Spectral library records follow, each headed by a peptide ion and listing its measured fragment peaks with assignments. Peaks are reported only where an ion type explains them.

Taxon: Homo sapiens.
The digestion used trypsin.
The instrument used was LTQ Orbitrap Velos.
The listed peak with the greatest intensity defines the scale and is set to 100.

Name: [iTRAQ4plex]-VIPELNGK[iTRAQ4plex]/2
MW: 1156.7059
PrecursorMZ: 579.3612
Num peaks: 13
145.108 100 intact tag
216.183 35 a1
244.178 74 b1
291.215 90 y1
340.186 7 internal IPE
348.236 44 y2
462.279 38 y3
575.365 24 y4
687.375 4 y5-17
704.407 13 y5
783.443 7 y6-18
784.433 12 y6-17
801.459 45 y6
Match probability: 0.99

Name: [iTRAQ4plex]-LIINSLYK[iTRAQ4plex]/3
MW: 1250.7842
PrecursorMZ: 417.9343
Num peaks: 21
136.076 21 Imm-Y
145.107 19 intact tag
173.128 5 internal SL-28
201.123 2 internal SL
227.643 3 y2^2+
230.198 5 a1
258.193 14 b1
291.215 51 y1
343.281 1 a2
371.278 29 b2
436.270 2 y2-18
454.278 100 y2
456.368 5 a3
484.361 27 b3
567.367 5 y3
570.411 2 a4
598.405 26 b4
654.392 2 y4
657.442 3 a5
667.427 16 b5-18
685.435 14 b5
Match probability: 0.99

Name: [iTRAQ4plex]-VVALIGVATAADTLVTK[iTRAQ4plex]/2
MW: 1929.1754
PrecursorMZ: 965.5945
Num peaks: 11
145.107 12 intact tag
216.182 6 a1
244.177 26 b1
291.217 22 y1
343.249 11 b2
392.264 18 y2
414.285 100 b3
491.327 9 y3
499.373 7 a4
527.366 40 b4
705.459 8 y5
Match probability: 0.99

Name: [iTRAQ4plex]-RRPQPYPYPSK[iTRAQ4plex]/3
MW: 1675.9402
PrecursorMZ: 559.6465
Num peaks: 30
136.074 4 Imm-Y
145.106 12 intact tag
226.116 5 internal PQ
229.158 3 b2^2+
233.126 20 internal PY-28
238.151 9 y3^2+
261.121 10 internal PY
274.186 2 y1-17
291.212 31 y1
333.199 25 b4-17^2+
341.712 11 b4^2+
360.232 3 y2-18
378.243 14 y2
381.724 21 b5-17^2+
390.238 6 b5^2+
463.255 36 b6-17^2+
471.769 21 b6^2+
475.295 100 y3
511.782 10 b7-17^2+
520.295 10 b7^2+
553.647 7 precursor-18^3+
553.974 32 precursor-17^3+
593.309 8 b8-17^2+
601.826 11 b8^2+
638.356 20 y4
665.391 16 b4-17
688.871 6 y10^2+
735.410 44 y5
925.504 10 b6-17
1185.610 3 b8-17
Match probability: 0.90

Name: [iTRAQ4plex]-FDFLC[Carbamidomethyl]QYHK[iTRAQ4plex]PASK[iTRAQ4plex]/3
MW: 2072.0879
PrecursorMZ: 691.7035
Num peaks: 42
110.071 10 Imm-H
120.081 3 Imm-F
133.043 2 Imm-C(cam)
136.076 5 Imm-Y
145.108 17 intact tag
235.107 1 internal DF-28
263.104 3 internal DF
264.183 3 a1
289.097 3 internal C[Carbamidomethyl]Q
291.216 16 y1
292.179 6 b1
360.237 2 y2-18
378.248 19 y2
407.206 20 b2
409.772 15 y5^2+
449.286 8 y3
478.302 10 y6^2+
526.281 5 a3
528.329 4 y4-18
546.339 100 y4
554.275 15 b3
559.833 5 y7^2+
573.327 2 internal YHK[iTRAQ4plex]
614.857 2 y8-18^2+
615.354 3 y8-17^2+
623.867 2 y8^2+
639.365 3 a4
667.360 13 b4
685.701 2 precursor-18^3+
686.033 3 precursor-17^3+
695.366 1 y9-17^2+
703.879 11 y9^2+
760.422 6 y10^2+
764.390 13 b9^2+
799.391 1 a5
818.538 14 y5
827.393 4 b5
833.955 10 y11^2+
891.470 7 y12^2+
1118.513 4 b7
1227.577 2 a8
1255.570 5 b8
Match probability: 0.99

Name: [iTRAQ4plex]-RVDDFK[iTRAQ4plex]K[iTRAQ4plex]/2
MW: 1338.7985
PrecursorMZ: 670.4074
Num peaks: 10
145.109 28 intact tag
291.217 36 y1
498.280 22 b3-17
515.309 92 b3
563.416 28 y2
613.311 28 b4-17
630.336 100 b4
661.899 15 precursor-17^2+
710.484 64 y3
825.512 18 y4
Match probability: 0.99